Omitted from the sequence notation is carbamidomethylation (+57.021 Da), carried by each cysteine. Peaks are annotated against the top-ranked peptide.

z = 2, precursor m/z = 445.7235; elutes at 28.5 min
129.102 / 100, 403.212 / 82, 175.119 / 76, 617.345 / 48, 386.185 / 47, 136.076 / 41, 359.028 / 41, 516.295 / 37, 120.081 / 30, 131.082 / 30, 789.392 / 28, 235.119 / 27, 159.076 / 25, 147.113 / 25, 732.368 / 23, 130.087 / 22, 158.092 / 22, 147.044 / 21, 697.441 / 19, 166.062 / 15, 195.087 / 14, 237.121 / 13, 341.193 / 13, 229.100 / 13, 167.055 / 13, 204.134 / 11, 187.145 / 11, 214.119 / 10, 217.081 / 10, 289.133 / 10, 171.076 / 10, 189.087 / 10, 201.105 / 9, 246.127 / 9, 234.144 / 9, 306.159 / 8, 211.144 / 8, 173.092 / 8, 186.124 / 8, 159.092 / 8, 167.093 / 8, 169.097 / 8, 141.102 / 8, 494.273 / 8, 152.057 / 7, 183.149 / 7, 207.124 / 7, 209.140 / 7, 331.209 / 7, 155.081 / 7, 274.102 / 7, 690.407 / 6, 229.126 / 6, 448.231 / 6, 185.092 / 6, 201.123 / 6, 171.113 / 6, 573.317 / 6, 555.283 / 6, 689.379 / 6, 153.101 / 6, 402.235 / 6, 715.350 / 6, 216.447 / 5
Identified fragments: 175.119 y1, 306.159 y2, 403.212 y3, 516.295 y4, 617.345 y5, 732.368 y6, 789.392 y7, 159.076 b2, 274.102 b3, 158.092 y1-NH3, 289.133 y2-NH3, 386.185 y3-NH3, 715.350 y6-NH3, 131.082 a2
Leading candidate: TGN[Deamidated]TLPMR
Match confidence: very high
Lower-ranked matches: none close
Modified residues: deamidation on N3; Formula: C36H63N11O13S; Calculated monoisotopic mass: 889.4328 Da; Mass error: -0.3 ppm; Intensity explained: 40%; Bonds covered: 7 of 7; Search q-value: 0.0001; Protein: Large ribosomal subunit protein uL2 (rplB, B4F1I7); Position in protein: 126-133; Species: Proteus mirabilis

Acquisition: Species in the dataset: Candida albicans and Proteus mirabilis HI4320. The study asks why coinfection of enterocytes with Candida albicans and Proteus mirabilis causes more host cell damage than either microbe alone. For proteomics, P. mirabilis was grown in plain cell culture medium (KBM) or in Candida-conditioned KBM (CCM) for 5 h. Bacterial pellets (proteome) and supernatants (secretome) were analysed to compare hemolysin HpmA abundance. enzyme=trypsin. Source instrument: Q Exactive HF.